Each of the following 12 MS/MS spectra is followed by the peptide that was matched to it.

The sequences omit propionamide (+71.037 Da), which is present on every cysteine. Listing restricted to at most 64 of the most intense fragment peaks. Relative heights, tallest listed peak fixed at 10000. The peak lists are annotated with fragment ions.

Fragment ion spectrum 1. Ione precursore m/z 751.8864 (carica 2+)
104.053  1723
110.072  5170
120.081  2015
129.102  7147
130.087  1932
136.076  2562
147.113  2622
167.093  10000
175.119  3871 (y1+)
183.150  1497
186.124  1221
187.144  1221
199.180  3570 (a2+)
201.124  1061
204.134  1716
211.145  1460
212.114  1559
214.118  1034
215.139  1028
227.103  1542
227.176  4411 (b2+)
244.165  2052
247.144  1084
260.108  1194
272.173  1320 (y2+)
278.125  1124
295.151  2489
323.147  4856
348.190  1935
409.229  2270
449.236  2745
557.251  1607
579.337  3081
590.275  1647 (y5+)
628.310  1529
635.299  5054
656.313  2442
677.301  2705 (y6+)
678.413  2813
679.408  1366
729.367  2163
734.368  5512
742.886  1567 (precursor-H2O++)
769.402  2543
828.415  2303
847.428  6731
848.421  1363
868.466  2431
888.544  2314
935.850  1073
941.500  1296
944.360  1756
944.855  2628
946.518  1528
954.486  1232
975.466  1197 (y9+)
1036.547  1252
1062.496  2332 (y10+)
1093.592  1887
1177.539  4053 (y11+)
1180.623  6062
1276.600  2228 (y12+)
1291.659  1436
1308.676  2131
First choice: LLVDSQGLSGCSPR (prob. 0.99)
Mass error: +1.6 ppm
Precursor neutral mass: 1501.758 Da
Order not fixed by the main ion series: Q6-L8, G10-S12

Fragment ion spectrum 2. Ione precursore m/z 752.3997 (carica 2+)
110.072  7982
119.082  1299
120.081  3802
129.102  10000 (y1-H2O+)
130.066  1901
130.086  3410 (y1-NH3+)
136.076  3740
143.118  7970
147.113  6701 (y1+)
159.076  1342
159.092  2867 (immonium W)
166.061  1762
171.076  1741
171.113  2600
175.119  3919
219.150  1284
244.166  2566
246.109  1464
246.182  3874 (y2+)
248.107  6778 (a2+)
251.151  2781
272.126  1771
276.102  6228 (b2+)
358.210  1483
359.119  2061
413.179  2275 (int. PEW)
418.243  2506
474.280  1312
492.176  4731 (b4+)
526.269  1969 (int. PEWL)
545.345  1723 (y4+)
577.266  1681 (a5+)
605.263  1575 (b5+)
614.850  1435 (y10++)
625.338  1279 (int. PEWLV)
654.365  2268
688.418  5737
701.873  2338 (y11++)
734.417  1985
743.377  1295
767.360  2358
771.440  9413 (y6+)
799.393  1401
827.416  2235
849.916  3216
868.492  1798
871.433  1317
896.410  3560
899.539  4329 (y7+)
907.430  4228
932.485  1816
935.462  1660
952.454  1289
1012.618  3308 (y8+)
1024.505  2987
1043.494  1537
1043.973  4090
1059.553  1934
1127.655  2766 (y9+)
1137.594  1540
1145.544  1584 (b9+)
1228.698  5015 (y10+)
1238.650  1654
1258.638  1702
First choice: TCTDIKPEWLVK (prob. 0.99)
Mass error: +3.0 ppm
Precursor neutral mass: 1502.785 Da
Order not fixed by the main ion series: P7-E8

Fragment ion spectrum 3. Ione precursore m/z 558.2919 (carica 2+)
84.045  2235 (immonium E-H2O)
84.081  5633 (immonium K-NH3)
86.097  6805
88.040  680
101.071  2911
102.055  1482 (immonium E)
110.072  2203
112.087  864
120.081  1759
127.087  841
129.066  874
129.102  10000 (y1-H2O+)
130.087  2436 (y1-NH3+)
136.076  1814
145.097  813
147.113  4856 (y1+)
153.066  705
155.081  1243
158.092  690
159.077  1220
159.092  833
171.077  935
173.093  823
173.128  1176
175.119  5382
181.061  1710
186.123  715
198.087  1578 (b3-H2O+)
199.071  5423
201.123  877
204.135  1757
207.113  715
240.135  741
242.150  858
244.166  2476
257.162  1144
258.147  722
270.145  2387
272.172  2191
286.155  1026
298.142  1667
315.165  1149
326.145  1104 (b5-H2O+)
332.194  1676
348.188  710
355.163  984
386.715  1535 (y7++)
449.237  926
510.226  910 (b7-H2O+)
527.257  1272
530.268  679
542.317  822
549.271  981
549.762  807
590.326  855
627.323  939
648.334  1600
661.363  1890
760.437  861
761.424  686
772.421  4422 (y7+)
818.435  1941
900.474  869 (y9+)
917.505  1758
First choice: GSAGAPSVENVK (prob. 0.90)
Mass error: +6.6 ppm
Precursor neutral mass: 1114.569 Da
Order not fixed by the main ion series: G1-A3, G4-A5, P6-V11

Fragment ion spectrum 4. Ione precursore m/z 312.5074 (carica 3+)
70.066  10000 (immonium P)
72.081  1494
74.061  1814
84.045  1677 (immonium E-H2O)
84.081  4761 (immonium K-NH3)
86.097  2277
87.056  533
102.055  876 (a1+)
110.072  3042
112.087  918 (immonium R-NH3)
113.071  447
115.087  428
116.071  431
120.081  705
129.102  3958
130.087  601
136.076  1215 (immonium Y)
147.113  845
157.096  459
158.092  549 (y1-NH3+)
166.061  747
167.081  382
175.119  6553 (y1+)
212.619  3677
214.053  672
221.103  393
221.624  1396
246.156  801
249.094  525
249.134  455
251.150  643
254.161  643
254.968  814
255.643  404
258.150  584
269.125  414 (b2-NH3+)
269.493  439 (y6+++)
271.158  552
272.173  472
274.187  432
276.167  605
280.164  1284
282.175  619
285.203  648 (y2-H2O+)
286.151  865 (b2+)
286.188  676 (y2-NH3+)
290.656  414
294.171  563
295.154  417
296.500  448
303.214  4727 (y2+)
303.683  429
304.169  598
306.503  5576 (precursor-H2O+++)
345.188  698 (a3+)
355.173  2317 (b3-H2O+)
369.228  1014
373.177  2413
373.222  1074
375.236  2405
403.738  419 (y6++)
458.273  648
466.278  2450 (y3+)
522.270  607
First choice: ERSPYKR (prob. 0.99)
Mass error: +2.0 ppm
Precursor neutral mass: 934.500 Da
Order not fixed by the main ion series: S3-P4

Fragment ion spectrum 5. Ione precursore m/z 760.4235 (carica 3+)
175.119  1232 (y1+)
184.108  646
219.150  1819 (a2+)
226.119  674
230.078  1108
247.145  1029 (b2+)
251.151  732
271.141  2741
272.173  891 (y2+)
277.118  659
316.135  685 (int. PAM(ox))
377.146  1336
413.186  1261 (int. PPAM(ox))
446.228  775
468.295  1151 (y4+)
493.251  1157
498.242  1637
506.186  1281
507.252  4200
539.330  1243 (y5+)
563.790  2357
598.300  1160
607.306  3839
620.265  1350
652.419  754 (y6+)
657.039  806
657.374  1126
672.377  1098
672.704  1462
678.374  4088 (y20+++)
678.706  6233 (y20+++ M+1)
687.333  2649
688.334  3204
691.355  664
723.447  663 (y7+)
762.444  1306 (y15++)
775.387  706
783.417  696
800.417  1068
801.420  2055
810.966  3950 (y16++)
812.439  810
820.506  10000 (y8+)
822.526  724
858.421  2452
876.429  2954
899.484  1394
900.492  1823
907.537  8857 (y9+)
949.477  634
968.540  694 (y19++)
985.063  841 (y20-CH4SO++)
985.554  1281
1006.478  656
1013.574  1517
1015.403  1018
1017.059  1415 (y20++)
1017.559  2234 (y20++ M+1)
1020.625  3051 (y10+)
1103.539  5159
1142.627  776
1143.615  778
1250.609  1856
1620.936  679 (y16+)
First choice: VFPPAM(ox)PPPATHLSPALAPVPR (prob. 0.99)
Mass error: +8.3 ppm
Precursor neutral mass: 2278.249 Da
Order not fixed by the main ion series: V1-F2, P4-M6, P8-H12, P19-V20

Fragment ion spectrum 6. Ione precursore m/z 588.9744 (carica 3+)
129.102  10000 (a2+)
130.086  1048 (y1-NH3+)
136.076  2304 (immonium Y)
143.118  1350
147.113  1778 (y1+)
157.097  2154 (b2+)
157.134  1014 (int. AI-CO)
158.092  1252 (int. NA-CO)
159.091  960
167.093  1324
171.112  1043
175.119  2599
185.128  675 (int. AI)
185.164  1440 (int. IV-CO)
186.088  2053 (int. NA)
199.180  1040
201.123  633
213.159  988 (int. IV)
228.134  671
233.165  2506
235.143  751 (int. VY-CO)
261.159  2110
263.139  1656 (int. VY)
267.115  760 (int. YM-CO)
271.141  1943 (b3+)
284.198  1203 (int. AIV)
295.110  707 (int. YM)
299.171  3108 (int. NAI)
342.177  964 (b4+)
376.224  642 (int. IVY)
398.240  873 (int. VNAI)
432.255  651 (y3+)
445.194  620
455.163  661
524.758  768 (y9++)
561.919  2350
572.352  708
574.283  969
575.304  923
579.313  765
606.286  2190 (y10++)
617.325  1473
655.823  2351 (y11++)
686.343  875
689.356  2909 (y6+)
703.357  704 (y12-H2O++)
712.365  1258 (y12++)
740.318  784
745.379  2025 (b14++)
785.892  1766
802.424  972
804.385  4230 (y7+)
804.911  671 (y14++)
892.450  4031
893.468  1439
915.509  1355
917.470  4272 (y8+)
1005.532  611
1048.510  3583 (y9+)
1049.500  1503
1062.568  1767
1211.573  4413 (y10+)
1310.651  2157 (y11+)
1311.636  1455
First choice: GVNAIVYMIDAADREK (prob. 0.99)
Mass error: +7.8 ppm
Precursor neutral mass: 1763.901 Da
Order not fixed by the main ion series: G1-V2, A11-D13

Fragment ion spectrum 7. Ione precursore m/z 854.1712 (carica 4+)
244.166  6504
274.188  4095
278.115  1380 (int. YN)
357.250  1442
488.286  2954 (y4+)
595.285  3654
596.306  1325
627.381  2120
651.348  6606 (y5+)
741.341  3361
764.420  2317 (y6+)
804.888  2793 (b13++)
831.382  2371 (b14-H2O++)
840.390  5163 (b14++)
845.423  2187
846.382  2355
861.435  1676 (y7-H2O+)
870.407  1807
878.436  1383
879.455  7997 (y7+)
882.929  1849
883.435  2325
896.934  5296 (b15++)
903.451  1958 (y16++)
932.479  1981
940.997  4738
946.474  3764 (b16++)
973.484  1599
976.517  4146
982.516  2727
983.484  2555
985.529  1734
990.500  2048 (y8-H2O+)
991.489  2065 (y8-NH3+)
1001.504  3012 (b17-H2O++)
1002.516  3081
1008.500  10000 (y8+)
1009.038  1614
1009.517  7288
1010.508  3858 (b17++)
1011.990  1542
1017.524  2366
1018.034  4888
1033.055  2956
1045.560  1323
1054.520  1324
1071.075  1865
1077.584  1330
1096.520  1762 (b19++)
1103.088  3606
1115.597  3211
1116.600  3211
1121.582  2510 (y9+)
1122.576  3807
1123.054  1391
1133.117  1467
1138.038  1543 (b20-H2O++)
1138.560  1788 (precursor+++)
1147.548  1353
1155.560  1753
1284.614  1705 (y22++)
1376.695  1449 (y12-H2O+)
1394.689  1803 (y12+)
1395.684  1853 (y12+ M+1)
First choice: AM(ox)KLEQEFTEHFTAIVQGDTLEDIYNQVK (prob. 0.90)
Mass error: +1.8 ppm
Precursor neutral mass: 3412.656 Da
Order not fixed by the main ion series: A1-E7, F8-T13, G18-D19, N26-K29

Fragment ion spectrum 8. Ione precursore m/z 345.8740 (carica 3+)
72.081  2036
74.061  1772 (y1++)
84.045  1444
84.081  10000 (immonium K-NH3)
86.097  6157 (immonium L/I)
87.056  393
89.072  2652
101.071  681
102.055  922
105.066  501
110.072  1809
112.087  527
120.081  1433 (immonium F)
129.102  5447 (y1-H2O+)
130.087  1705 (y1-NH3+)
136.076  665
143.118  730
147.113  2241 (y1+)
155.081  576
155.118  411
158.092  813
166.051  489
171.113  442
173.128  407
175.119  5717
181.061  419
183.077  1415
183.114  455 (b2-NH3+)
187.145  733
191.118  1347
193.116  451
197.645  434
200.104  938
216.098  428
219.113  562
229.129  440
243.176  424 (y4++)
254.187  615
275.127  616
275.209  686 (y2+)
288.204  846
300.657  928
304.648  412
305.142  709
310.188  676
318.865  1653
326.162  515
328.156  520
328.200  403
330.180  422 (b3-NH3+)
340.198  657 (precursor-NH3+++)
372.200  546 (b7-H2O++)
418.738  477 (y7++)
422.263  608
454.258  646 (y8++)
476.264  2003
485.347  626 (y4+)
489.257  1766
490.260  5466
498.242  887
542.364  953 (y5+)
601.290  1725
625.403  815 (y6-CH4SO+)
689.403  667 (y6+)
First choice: KAFM(ox)GPLKK (prob. 0.99)
Mass error: +5.3 ppm
Precursor neutral mass: 1034.600 Da
Order not fixed by the main ion series: P6-L7

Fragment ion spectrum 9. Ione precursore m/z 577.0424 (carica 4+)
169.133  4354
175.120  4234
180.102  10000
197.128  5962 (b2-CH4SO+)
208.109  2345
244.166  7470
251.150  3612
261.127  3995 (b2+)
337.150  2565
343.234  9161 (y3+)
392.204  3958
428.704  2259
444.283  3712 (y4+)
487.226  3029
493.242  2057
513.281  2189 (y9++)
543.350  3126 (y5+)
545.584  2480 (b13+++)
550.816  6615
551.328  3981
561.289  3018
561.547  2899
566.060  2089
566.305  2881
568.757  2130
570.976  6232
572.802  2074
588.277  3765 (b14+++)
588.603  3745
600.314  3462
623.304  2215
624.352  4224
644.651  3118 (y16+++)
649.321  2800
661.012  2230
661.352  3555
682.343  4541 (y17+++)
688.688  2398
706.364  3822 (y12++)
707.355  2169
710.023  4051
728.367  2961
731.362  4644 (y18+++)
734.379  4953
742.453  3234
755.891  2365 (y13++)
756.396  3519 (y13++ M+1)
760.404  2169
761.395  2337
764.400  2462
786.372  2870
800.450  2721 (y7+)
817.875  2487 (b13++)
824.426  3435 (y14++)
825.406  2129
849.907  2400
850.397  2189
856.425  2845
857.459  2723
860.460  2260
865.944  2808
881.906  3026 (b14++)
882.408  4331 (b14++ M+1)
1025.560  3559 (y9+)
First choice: LM(ox)LHM(ox)HVDRDPQEQVTPVK (prob. 0.99)
Mass error: +2.2 ppm
Precursor neutral mass: 2304.140 Da
Order not fixed by the main ion series: H4-M5, D8-D10, P11-Q12, P17-K19

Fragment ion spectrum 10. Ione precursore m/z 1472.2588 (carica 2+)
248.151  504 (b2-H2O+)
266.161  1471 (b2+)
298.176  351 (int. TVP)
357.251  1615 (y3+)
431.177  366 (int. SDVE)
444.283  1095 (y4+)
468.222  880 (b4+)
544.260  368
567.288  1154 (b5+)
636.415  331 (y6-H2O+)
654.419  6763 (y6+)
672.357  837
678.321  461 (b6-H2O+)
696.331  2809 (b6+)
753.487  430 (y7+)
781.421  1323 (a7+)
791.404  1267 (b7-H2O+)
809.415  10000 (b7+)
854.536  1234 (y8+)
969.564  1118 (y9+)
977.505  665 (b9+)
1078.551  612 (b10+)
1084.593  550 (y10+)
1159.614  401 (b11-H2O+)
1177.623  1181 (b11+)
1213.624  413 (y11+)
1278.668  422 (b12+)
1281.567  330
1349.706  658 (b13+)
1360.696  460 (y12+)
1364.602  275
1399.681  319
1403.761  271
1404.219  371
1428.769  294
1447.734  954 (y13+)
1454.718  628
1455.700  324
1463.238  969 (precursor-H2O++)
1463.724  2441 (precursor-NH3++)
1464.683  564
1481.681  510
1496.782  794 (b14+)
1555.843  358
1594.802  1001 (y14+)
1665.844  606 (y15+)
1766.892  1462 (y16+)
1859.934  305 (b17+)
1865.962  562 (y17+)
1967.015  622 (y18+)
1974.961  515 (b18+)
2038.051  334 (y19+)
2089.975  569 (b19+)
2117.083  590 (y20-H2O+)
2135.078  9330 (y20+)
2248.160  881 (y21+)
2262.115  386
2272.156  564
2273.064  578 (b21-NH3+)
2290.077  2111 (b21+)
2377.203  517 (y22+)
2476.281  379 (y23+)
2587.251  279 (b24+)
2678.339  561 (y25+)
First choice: HKSDVEIPATVTAFSFEDDTVPLSPLK (prob. 0.99)
Mass error: +4.0 ppm
Precursor neutral mass: 2942.503 Da
Order not fixed by the main ion series: H1-K2, S3-D4, P22-L23, P25-K27

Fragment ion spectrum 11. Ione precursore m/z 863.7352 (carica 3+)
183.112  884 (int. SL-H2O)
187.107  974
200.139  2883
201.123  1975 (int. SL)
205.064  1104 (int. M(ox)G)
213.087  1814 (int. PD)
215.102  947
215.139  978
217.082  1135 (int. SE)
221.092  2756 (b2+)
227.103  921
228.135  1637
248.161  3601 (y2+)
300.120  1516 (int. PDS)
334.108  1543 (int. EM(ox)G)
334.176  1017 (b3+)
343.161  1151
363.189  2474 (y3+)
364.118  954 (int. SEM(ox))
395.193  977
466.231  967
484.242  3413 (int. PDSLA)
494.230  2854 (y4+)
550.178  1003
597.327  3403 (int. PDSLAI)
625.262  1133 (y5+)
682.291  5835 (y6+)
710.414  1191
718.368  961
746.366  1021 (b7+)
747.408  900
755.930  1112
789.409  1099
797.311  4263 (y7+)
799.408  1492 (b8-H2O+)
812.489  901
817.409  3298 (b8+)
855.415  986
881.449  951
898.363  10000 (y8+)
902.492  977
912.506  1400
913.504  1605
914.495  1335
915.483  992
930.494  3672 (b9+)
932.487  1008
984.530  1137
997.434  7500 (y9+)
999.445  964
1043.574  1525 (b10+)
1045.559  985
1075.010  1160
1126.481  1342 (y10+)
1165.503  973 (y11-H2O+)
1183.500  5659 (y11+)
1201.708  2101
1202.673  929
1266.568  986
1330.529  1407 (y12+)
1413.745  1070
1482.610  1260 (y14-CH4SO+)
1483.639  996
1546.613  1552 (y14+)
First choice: YGLPDSLAILSEM(ox)GEVTDGMMDTK (prob. 0.99)
Mass error: +5.5 ppm
Precursor neutral mass: 2588.184 Da
Order not fixed by the main ion series: Y1-G2, P4-L7, S11-E12, T23-K24

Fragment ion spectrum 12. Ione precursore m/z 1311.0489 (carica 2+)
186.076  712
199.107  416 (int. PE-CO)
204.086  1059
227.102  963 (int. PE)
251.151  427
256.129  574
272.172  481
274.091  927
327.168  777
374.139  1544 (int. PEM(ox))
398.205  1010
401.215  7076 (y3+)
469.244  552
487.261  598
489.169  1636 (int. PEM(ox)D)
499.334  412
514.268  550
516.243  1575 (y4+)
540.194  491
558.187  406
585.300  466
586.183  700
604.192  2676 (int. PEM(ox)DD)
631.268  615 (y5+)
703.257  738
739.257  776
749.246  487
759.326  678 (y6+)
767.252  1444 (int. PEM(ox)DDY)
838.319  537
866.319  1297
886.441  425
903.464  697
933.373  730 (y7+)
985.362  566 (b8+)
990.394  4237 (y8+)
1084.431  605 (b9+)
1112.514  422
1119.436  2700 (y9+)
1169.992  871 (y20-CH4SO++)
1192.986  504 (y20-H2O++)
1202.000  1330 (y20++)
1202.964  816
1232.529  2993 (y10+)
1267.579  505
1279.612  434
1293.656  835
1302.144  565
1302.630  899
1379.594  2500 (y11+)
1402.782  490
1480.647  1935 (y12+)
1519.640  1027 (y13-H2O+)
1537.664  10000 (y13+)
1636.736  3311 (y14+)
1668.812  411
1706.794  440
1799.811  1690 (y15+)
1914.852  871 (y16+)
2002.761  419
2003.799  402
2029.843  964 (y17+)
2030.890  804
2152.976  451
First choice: FAPEM(ox)DDYVGTFLEGCQDDPER (prob. 0.99)
Mass error: +3.8 ppm
Precursor neutral mass: 2620.083 Da
Order not fixed by the main ion series: F1-A2, P3-M5, P20-R22

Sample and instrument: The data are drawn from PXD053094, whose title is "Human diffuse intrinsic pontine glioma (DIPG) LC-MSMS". The biological source of the sample is Homo sapiens. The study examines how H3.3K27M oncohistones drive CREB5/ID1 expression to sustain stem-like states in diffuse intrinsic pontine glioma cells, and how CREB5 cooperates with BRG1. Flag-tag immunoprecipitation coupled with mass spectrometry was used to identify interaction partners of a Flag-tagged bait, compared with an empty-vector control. Proteins were proteolysed with trypsin. Recorded with HCD fragmentation (instrument: Q Exactive HF).